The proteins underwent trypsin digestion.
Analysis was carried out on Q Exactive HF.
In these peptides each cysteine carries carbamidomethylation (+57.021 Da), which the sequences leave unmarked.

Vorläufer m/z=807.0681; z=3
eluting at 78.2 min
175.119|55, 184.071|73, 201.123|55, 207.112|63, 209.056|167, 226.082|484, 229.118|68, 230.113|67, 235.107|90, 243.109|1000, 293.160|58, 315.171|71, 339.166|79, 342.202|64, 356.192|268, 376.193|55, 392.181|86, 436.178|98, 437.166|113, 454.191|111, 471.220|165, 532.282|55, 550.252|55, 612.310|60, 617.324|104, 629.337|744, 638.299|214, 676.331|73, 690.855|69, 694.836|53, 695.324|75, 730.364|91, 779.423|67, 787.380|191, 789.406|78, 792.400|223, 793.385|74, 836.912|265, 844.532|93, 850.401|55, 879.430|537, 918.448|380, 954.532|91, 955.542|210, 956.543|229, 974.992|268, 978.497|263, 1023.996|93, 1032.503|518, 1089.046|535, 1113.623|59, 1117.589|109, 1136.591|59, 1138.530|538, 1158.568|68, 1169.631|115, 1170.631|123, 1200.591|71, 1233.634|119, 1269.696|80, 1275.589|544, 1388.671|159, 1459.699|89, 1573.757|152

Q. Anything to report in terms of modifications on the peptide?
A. No.

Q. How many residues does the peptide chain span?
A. 21 amino acid residues.

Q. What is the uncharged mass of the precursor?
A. 2418.182 Da, found by subtracting 1.00728 from the m/z and multiplying the difference by 3.

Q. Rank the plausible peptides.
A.
#1 NQLDLYVNALHCVSYPGVNSR (prob. 0.99)

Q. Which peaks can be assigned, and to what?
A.
y(1)+	175.119
int LD-CO	201.123
b(2)-NH3+	226.082
int LD	229.118
b(2)+	243.109
y(6)++	315.171
b(3)-NH3+	339.166
int LDL	342.202
b(3)+	356.192
y(3)+	376.193
int DLY	392.181
b(4)-NH3+	454.191
b(4)+	471.220
y(5)+	532.282
y(6)-NH3+	612.310
y(6)+	629.337
y(11)++	638.299
y(12)++	694.836
y(13)++	730.364
y(14)++	787.380
y(7)+	792.400
y(15)++	836.912
y(8)+	879.430
y(16)++	918.448
y(17)++	974.992
y(9)+	978.497
y(18)-NH3++	1023.996
y(18)++	1032.503
y(19)++	1089.046
y(10)+	1138.530
y(11)+	1275.589
y(12)+	1388.671
y(13)+	1459.699
y(14)+	1573.757